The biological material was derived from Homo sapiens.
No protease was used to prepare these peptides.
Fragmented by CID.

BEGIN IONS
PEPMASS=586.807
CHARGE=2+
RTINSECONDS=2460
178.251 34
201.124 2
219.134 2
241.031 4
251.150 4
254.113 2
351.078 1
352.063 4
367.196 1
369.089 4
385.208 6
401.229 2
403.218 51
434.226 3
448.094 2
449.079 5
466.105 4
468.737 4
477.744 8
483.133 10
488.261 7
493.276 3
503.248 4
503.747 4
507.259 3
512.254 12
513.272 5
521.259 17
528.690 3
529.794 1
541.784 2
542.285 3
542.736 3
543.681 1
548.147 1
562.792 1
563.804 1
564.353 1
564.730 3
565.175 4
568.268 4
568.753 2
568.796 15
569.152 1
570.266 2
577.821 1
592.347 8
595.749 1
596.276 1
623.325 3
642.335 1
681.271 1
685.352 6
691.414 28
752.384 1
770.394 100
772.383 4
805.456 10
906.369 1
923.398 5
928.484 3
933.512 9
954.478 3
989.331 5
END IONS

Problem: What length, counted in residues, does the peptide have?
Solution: The peptide has 11 residues.

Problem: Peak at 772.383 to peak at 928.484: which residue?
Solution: Difference 156.101, in line with arginine (R) (residue mass 156.101).

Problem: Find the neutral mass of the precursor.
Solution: Mass (neutral) 1171.599 Da, computed as (m/z − 1.00728) × 2.

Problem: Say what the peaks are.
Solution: [(219.13, "y2"), (403.22, "y4"), (685.35, "y7"), (772.38, "y8"), (928.48, "y9"), (513.27, "y10++"), (401.23, "b3"), (488.26, "b4"), (642.34, "b6"), (770.39, "b7"), (434.23, "b8++"), (954.48, "b9"), (477.74, "b9++"), (521.26, "b10++"), (201.12, "y2-H2O"), (385.21, "y4-H2O"), (752.38, "b7-H2O"), (468.74, "b9-H2O++"), (512.25, "b10-H2O++"), (623.33, "int PRSPGQ")]

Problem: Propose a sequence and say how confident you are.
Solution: FPRSPGQPSSL
Confidence: secure
Other candidates: none found

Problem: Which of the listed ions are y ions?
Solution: y2, y4, y7, y8, y9 and y10.

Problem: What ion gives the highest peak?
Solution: m/z 770.394 corresponds to b7, i.e. the first 7 residues (FPRSPGQ), charge 1+.